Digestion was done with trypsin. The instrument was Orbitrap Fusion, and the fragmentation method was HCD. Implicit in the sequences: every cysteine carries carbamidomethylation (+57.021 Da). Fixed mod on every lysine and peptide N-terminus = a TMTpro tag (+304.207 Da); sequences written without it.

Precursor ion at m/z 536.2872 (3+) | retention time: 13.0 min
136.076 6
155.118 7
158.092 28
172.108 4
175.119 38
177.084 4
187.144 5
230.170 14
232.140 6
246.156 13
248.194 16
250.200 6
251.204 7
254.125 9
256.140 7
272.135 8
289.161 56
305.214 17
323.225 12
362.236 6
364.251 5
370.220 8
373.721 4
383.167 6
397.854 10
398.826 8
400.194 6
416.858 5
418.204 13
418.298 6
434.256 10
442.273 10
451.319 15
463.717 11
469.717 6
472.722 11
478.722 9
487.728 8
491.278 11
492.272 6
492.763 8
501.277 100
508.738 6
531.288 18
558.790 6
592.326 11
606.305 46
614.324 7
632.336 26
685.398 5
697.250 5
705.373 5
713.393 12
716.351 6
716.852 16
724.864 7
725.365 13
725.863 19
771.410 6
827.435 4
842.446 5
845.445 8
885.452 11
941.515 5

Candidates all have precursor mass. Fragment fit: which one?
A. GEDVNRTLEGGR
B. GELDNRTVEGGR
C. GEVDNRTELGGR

Answer: A

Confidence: 0.99
Explained peaks:
y1-NH3: 158.092
y1: 175.119
y2: 232.140
y3-NH3: 272.135
y3: 289.161
cleaved tag: 305.214
b1: 362.236
int. VNR: 370.220
y4-H2O: 400.194
y4: 418.204
b2: 491.278
y9-H2O^2: 492.272
y9-NH3^2: 492.763
y9^2: 501.277
y5: 531.288
y10^2: 558.790
b3: 606.305
y6-H2O: 614.324
y6: 632.336
b4: 705.373
y7-NH3: 771.410
y8-NH3: 885.452